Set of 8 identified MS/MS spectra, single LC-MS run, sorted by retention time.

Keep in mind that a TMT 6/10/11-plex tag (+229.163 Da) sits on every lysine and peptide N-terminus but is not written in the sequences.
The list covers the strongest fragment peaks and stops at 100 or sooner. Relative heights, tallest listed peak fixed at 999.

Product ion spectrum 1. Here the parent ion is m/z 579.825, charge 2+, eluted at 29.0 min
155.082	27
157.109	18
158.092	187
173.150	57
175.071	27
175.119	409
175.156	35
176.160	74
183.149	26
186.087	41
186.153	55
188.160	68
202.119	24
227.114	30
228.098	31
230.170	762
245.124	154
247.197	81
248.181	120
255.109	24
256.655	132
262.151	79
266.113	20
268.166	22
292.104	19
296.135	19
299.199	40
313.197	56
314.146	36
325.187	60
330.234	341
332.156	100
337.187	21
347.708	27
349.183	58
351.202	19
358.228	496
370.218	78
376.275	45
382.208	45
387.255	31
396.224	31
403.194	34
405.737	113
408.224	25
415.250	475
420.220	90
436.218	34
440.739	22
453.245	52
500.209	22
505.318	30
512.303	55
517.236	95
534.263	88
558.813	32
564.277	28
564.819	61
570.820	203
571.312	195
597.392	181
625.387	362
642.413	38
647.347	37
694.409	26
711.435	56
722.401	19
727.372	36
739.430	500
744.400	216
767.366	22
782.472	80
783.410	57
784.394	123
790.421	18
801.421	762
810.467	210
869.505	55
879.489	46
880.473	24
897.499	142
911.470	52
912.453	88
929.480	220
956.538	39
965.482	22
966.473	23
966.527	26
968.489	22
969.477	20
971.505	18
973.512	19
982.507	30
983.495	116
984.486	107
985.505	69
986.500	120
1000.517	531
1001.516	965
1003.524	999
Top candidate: QGPLNASSR
P(correct): 99%
What each peak is:
mz,ion
155.082,internal GP
157.109,y1-H2O
158.092,y1-NH3
175.071,internal SS
175.119,y1
186.087,internal NA
230.170,tag ion
245.124,y2-NH3
262.151,y2
268.166,internal GPL
325.187,internal PLN
330.234,a1
332.156,y3-NH3
349.183,y3
358.228,b1
382.208,internal GPLN
387.255,a2
396.224,internal PLNA
403.194,y4-NH3
415.250,b2
420.220,y4
512.303,b3
517.236,y5-NH3
534.263,y5
570.820,prec-H2O++
571.312,prec-NH3++
597.392,a4
625.387,b4
647.347,y6
711.435,a5
722.401,b5-NH3
727.372,y7-NH3
739.430,b5
744.400,y7
782.472,a6
783.410,y8-H2O
784.394,y8-NH3
801.421,y8
810.467,b6
869.505,a7
879.489,b7-H2O
880.473,b7-NH3
897.499,b7
966.527,b8-H2O

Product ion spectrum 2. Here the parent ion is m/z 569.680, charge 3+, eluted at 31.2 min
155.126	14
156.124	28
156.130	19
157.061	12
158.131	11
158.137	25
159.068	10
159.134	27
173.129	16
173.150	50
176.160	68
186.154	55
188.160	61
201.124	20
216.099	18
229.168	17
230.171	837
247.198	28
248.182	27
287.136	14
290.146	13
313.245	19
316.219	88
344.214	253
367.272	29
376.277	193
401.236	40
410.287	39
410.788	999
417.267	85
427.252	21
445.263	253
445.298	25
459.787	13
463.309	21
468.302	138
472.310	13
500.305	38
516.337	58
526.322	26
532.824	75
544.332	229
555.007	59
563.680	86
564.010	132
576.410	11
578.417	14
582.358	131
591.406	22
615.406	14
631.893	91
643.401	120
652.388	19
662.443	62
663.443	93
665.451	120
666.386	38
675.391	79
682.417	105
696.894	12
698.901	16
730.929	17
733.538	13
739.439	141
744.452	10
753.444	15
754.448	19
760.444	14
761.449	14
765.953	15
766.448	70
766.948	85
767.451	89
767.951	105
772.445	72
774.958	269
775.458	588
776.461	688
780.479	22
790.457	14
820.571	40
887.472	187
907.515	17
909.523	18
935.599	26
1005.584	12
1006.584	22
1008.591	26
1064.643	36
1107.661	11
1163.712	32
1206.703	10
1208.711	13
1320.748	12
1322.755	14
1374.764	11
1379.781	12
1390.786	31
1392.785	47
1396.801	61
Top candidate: NTVVEDSKK
P(correct): 99%
What each peak is:
mz,ion
173.129,internal TV-CO
201.124,internal TV
230.171,tag ion
316.219,a1
344.214,b1
367.272,y2++
376.277,y1
410.788,y3++
417.267,a2
427.252,b2-H2O
445.263,b2
445.298,internal SK
459.787,y4-NH3++
468.302,y4++
516.337,a3
526.322,b3-H2O
532.824,y5++
544.332,b3
563.680,prec-H2O+++
564.010,prec-NH3+++
582.358,y6++
615.406,a4
631.893,y7++
643.401,b4
666.386,b8++
682.417,y8++
733.538,y2
744.452,a5
772.445,b5
820.571,y3
887.472,b6
935.599,y4
1064.643,y5
1163.712,y6

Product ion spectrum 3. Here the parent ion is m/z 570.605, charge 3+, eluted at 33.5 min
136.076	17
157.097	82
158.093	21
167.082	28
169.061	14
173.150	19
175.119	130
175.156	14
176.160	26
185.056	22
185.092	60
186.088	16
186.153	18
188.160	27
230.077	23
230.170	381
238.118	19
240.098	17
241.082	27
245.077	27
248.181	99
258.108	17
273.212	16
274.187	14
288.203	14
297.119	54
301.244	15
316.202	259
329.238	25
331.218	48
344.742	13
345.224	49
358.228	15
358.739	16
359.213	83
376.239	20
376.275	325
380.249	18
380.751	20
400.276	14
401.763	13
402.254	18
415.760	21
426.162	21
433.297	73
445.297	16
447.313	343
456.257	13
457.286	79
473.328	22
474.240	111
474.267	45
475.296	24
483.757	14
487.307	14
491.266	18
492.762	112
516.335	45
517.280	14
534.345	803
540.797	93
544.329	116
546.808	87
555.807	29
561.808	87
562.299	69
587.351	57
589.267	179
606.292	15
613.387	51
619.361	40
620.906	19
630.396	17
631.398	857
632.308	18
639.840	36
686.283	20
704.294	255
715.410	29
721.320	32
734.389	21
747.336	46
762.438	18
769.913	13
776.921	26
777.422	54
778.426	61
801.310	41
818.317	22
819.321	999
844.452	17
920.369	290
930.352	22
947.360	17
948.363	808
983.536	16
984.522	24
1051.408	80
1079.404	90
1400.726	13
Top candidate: EDDDDEMPSAK
P(correct): 99%
What each peak is:
mz,ion
157.097,internal PS-CO
167.082,internal PS-H2O
185.092,internal PS
230.170,tag ion
245.077,internal DE
316.202,y4++
331.218,a1
359.213,b1
376.275,y1
447.313,y2
474.240,b2
516.335,y3-H2O
534.345,y3
589.267,b3
613.387,y4-H2O
631.398,y4
686.283,b4-H2O
704.294,b4
762.438,y5
801.310,b5-H2O
819.321,b5
920.369,a6
930.352,b6-H2O
948.363,b6
1051.408,a7
1079.404,b7

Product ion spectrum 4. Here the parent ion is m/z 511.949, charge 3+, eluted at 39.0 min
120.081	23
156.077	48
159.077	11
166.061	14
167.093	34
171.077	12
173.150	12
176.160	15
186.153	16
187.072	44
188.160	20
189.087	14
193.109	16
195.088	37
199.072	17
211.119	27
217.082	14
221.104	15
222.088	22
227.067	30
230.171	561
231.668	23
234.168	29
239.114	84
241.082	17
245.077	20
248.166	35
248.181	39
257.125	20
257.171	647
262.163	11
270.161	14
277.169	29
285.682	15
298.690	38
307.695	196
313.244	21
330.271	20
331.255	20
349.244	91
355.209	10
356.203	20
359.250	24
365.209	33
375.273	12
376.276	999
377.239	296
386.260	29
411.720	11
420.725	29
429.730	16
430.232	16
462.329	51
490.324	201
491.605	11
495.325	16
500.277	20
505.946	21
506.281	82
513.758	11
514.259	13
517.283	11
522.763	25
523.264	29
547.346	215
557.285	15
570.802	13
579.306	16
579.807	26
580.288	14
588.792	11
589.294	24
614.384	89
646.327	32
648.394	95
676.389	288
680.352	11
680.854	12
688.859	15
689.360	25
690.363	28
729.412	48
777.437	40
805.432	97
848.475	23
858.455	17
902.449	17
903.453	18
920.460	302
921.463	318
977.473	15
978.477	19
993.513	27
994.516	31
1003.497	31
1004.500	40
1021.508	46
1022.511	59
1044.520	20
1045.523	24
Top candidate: FIGEEDTHK
P(correct): 99%
What each peak is:
mz,ion
120.081,imm. F
159.077,internal GE-CO
187.072,internal GE
189.087,internal DT-CO
199.072,internal DT-H2O
211.119,internal TH-CO
217.082,internal DT
221.104,internal TH-H2O
227.067,internal ED-H2O
230.171,tag ion
239.114,internal TH
245.077,internal ED
257.171,y2++
298.690,y3-H2O++
307.695,y3++
349.244,a1
356.203,y4-H2O++
359.250,y1-NH3
365.209,y4++
376.276,y1
377.239,b1
420.725,y5-H2O++
429.730,y5++
430.232,y5++ iso1
462.329,a2
490.324,b2
495.325,y2-H2O
505.946,prec-H2O+++
513.758,y7-H2O++
514.259,y7-H2O++ iso1
522.763,y7++
523.264,y7++ iso1
547.346,b3
579.306,y8++
614.384,y3
648.394,a4
676.389,b4
729.412,y4
777.437,a5
805.432,b5
858.455,y5
902.449,b6-H2O
903.453,b6-H2O iso1
920.460,b6
921.463,b6 iso1
993.513,a7
994.516,a7 iso1
1003.497,b7-H2O
1021.508,b7
1044.520,y7
1045.523,y7 iso1

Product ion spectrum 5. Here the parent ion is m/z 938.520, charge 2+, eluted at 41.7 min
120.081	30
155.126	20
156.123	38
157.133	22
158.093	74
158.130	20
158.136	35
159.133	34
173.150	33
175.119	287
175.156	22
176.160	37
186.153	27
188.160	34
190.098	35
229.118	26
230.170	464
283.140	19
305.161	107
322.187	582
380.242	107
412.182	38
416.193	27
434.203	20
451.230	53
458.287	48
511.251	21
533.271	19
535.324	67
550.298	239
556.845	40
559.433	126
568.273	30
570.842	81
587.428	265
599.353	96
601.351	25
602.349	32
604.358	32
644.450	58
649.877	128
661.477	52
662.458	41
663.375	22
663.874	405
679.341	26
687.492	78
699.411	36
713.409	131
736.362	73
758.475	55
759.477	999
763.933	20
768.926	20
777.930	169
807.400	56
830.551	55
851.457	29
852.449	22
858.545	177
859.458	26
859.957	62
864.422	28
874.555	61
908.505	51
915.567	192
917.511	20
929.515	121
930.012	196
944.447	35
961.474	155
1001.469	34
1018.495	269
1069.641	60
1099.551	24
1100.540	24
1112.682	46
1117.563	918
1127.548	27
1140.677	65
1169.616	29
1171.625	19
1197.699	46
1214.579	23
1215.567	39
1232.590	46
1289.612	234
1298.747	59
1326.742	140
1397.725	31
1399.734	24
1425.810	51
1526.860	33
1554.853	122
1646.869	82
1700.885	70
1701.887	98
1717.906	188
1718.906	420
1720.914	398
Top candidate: KGDVGPGAGEVEFR
P(correct): 99%
What each peak is:
mz,ion
120.081,imm. F
158.093,y1-NH3
175.119,y1
229.118,internal EV
230.170,tag ion
283.140,internal GPGA
305.161,y2-NH3
322.187,y2
412.182,internal PGAGE
434.203,y3-NH3
451.230,y3
511.251,internal PGAGEV
533.271,y4-NH3
535.324,b7++
550.298,y4
559.433,a1
570.842,b8++
587.428,b1
599.353,b9++
644.450,b2
663.874,b10++
679.341,y5
713.409,b11++
736.362,y6
759.477,b3
768.926,b12-H2O++
777.930,b12++
807.400,y7
830.551,a4
851.457,b13++
858.545,b4
864.422,y8
915.567,b5
929.515,prec-H2O++
930.012,prec-NH3++
944.447,y9-NH3
961.474,y9
1001.469,y10-NH3
1018.495,y10
1069.641,b7
1099.551,y11-H2O
1100.540,y11-NH3
1112.682,a8
1117.563,y11
1140.677,b8
1197.699,b9
1214.579,y12-H2O
1215.567,y12-NH3
1232.590,y12
1289.612,y13
1298.747,a10
1326.742,b10
1425.810,b11
1526.860,a12
1554.853,b12

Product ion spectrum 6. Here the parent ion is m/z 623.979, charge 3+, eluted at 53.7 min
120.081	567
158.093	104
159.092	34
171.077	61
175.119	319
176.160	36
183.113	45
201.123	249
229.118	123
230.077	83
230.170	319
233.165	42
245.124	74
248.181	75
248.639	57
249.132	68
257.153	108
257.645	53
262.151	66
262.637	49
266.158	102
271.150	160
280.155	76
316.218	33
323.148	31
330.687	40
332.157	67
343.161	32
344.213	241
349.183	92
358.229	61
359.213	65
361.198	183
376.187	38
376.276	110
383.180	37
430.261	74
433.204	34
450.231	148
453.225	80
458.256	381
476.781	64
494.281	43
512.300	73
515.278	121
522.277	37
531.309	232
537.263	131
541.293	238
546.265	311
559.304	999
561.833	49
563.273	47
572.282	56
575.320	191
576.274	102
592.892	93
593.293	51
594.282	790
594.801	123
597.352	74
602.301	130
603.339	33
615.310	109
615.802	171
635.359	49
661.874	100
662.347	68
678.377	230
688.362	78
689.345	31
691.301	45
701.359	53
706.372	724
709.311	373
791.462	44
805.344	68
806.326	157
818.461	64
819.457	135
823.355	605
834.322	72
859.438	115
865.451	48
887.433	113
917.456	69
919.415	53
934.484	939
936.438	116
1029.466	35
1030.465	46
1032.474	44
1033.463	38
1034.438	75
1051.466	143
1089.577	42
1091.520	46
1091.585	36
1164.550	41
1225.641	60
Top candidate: NNTFLDINDGSTSSR
P(correct): 99%
What each peak is:
mz,ion
120.081,imm. F
158.093,y1-NH3
175.119,y1
201.123,internal LD-CO
229.118,internal LD
230.077,internal ND
230.170,tag ion
245.124,y2-NH3
262.151,y2
316.218,a1
332.157,y3-NH3
343.161,internal DIN
344.213,b1
349.183,y3
376.187,internal FLD
430.261,a2
433.204,y4-NH3
450.231,y4
458.256,b2
531.309,a3
537.263,y5
541.293,b3-H2O
559.304,b3
576.274,y6-H2O
594.282,y6
678.377,a4
688.362,b4-H2O
689.345,b4-NH3
691.301,y7-H2O
706.372,b4
709.311,y7
791.462,a5
805.344,y8-H2O
806.326,y8-NH3
819.457,b5
823.355,y8
917.456,b6-NH3
919.415,y9-NH3
934.484,b6
936.438,y9
1033.463,y10-H2O
1034.438,y10-NH3
1051.466,y10
1164.550,y11

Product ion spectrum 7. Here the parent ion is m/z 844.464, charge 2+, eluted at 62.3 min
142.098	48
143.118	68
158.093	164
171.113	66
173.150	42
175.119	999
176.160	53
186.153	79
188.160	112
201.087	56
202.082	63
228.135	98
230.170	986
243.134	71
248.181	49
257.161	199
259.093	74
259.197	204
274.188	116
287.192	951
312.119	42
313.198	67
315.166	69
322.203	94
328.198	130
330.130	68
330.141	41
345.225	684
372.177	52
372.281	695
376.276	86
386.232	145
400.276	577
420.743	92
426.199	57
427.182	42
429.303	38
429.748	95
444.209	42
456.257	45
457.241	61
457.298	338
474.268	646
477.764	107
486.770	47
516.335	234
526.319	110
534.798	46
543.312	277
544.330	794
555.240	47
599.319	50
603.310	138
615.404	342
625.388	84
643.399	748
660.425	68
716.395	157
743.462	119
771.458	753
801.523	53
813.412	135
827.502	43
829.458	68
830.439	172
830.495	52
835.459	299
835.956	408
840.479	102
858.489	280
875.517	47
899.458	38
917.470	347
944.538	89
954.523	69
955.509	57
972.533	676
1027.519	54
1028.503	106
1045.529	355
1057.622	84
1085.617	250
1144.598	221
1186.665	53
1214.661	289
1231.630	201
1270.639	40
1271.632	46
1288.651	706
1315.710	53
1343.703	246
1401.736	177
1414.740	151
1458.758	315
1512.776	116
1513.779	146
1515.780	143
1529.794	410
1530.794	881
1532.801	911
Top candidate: GIGSVQSNLEEAVR
P(correct): 99%
What each peak is:
mz,ion
143.118,internal IG-CO
158.093,y1-NH3
171.113,internal IG
175.119,y1
201.087,internal EA
202.082,internal SN
228.135,internal VQ
230.170,tag ion
243.134,internal LE
257.161,y2-NH3
259.093,internal EE
259.197,a1
274.188,y2
287.192,b1
312.119,internal EEA-H2O
315.166,internal SVQ
328.198,y3-NH3
330.130,internal EEA
330.141,internal QSN
345.225,y3
372.177,internal LEE
372.281,a2
400.276,b2
429.303,a3
444.209,internal SNLE
456.257,y4-H2O
457.241,y4-NH3
457.298,b3
474.268,y4
516.335,a4
526.319,b4-H2O
544.330,b4
603.310,y5
615.404,a5
625.388,b5-H2O
643.399,b5
716.395,y6
743.462,a6
771.458,b6
813.412,y7-NH3
830.439,y7
830.495,a7
835.459,prec-H2O++
835.956,prec-NH3++
840.479,b7-H2O
858.489,b7
899.458,y8-H2O
917.470,y8
944.538,a8
954.523,b8-H2O
955.509,b8-NH3
972.533,b8
1027.519,y9-H2O
1028.503,y9-NH3
1045.529,y9
1057.622,a9
1085.617,b9
1144.598,y10
1186.665,a10
1214.661,b10
1231.630,y11
1270.639,y12-H2O
1271.632,y12-NH3
1288.651,y12
1315.710,a11
1343.703,b11
1401.736,y13
1414.740,b12

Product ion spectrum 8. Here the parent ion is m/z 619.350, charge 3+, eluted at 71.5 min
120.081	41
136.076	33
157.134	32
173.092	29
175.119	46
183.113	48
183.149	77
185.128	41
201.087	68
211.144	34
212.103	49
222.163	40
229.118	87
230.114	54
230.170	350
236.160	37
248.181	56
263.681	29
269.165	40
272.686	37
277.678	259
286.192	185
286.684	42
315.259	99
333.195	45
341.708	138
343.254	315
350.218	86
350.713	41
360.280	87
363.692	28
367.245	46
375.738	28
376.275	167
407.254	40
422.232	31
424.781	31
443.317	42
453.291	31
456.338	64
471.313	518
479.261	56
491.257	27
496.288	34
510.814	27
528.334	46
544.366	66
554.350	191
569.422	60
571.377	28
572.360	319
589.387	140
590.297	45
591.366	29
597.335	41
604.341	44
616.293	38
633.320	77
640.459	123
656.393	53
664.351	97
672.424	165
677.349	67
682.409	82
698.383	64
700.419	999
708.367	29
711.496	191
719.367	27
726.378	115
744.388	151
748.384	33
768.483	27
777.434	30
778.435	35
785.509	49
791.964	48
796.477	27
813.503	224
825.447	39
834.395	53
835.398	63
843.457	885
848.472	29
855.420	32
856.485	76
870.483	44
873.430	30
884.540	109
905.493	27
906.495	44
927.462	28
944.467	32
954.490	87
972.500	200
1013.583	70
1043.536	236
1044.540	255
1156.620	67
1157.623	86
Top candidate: LQTQLAEPIRETEV
P(correct): 99%
What each peak is:
mz,ion
157.134,internal LA-CO
173.092,internal AE-CO
183.149,internal PI-CO
185.128,internal LA
201.087,internal AE
211.144,internal PI
212.103,internal QT-H2O
229.118,y2-H2O
230.114,internal QT
230.170,tag ion
315.259,a1
343.254,b1
367.245,internal PIR
422.232,y7++
443.317,a2
471.313,b2
496.288,internal EPIR
544.366,a3
554.350,b3-H2O
572.360,b3
597.335,internal PIRET
616.293,y5-NH3
633.320,y5
672.424,a4
682.409,b4-H2O
700.419,b4
726.378,internal PIRETE
748.384,y13-H2O++
785.509,a5
796.477,b5-NH3
813.503,b5
825.447,y7-H2O
843.457,y7
884.540,b6
954.490,y8-H2O
972.500,y8
1013.583,b7
1043.536,y9
1044.540,y9 iso1
1156.620,y10
1157.623,y10 iso1

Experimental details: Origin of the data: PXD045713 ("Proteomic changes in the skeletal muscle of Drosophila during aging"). This one is from Drosophila melanogaster. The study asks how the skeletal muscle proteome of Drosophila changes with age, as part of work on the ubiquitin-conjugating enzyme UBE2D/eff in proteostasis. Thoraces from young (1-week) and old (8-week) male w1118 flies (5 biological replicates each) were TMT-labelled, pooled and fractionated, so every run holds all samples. Sample conditions: run type: fraction series; strain: w1118; material: thorax (skeletal muscle), male; mixed conditions: age 1 week and 8 weeks; fraction: 14. Enzymatic digestion was performed using trypsin. Mass spectrometer Orbitrap Fusion, fragmentation HCD.